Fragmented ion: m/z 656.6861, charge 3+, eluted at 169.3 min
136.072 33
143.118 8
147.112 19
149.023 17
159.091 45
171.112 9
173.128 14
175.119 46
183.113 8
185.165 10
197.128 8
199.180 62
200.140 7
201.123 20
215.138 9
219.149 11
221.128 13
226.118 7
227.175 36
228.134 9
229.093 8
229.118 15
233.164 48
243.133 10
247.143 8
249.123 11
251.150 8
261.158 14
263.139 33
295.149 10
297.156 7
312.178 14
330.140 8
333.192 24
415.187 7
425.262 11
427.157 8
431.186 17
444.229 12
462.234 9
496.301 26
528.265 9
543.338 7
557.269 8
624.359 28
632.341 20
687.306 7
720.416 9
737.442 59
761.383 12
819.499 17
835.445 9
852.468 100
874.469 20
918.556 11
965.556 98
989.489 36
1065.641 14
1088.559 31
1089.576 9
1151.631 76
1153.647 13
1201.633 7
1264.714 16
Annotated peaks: 175.119 (y(1)); 312.178 (y(2)); 425.262 (y(3)); 496.301 (y(4)); 624.359 (y(5)); 737.442 (y(6)); 852.468 (y(7)); 965.556 (y(8)); 1151.631 (y(9)); 1264.714 (y(10)); 261.158 (b(2)); 295.149 (y(2)-NH3); 720.416 (y(6)-NH3); 835.445 (y(7)-NH3); 687.306 (b(6)-NH3); 233.164 (a(2)); 200.140 (int(NL-CO)); 201.123 (int(ID-CO)); 228.134 (int(NL)); 229.093 (int(NN)); 229.118 (int(ID)); 251.150 (int(LH)); 330.140 (int(NTN)); 159.091 (imm(W))
Putative peptide: IFNTNNLWIDLQALHR (99%)
Theoretical neutral mass: 1967.0377 Da
Error: -0.6 ppm
Explained intensity: 53%
Bond coverage: 11 of 15
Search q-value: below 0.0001
Protein: UTP--glucose-1-phosphate uridylyltransferase (A0A3Q0KM39)
Residues: 332-347
Measured neutral mass: 1967.036 Da
Stretches of unproven order: I1-F2, N3-N6

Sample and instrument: The sample under study is from Schistosoma mansoni. Recorded for this sample: material: male posterior third (back end); time: adult, 45 days after mouse infection; sex: male. enzyme=trypsin.